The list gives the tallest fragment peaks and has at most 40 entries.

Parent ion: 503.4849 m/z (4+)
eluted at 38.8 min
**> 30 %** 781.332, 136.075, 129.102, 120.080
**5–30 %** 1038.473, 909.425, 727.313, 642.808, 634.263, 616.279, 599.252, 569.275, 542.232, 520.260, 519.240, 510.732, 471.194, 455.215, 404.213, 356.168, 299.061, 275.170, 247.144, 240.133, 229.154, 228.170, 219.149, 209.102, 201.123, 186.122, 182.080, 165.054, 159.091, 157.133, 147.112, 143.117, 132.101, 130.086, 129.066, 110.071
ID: AHFDAGQFVEKFDDEGAK [confident, 99%]
Molecular formula: C90H127N23O30
Monoisotopic mass: 2009.9119 Da
Mass error: -0.7 ppm
Order taken from the database: A1-H2, G16-A17
Fragment ions:
ion	m/z
Imm-H	110.071
Imm-F	120.080
AG internal	129.066
y1-H2O	129.102
y1-NH3	130.086
y1	147.112
y2-NH3	201.123
b2	209.102
FV-CO internal	219.149
FV internal	247.144
y3	275.170
b3	356.168
y4	404.213
y8(2+)	455.215
b4	471.194
y9-H2O(2+)	510.732
y5	519.240
b5	542.232
y10(2+)	569.275
b6	599.252
y6	634.263
y11(2+)	642.808
b7	727.313
y7	781.332
y8	909.425
y9	1038.473

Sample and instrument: Sample details: organism: human gut metagenome; material: feces (ex vivo cultured gut microbiota). Proteolysis was carried out with trypsin. Fragmentation: HCD; instrument: Orbitrap Exploris 480.